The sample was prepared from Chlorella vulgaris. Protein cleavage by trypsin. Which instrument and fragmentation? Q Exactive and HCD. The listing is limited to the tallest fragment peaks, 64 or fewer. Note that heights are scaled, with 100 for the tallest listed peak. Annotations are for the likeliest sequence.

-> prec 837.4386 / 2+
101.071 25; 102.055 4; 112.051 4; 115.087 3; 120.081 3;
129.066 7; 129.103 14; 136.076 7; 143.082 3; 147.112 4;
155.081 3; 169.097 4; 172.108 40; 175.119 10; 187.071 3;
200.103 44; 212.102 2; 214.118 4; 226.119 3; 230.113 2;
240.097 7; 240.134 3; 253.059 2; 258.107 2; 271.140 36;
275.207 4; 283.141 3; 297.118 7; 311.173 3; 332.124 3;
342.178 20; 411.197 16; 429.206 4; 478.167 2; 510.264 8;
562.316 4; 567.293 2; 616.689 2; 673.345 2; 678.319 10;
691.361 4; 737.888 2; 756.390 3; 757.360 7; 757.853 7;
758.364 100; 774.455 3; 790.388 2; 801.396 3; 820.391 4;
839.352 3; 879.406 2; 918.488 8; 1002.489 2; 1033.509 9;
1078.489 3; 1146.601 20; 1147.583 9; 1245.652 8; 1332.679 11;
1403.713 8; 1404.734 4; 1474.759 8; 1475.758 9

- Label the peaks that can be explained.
  y1 +K = 147.112, y2 +K = 275.207, y5 +ATD = 562.316, y6 +E = 691.361, y8 +VQ = 918.488, y9 +D = 1033.509, y10 +L = 1146.601, y11 +V = 1245.652, y12 +S = 1332.679, y13 +A = 1403.713, y14 +A = 1474.759, y14^2 = 737.888, b1 +[Carbamidomethyl]-A = 129.066, b2 +A = 200.103, b3 +A = 271.140, b4 +A = 342.178, b5 +S = 429.206, b8 +VLD = 756.390, y1-H2O = 129.103, y6-H2O = 673.345, y7-H2O = 801.396, b5-H2O = 411.197, b6-H2O = 510.264, a1 = 101.071, a2 = 172.108, int. AA-CO = 115.087, int. AA = 143.082, int. AAS-H2O = 212.102, int. AAA = 214.118, int. AAS = 230.113, int. QE-H2O = 240.097, int. QE = 258.107, immonium E = 102.055, y14 isotope = 1475.758

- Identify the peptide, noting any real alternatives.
  [Carbamidomethyl]-AAAASVLDVQEATDKK
Est. probability: 90%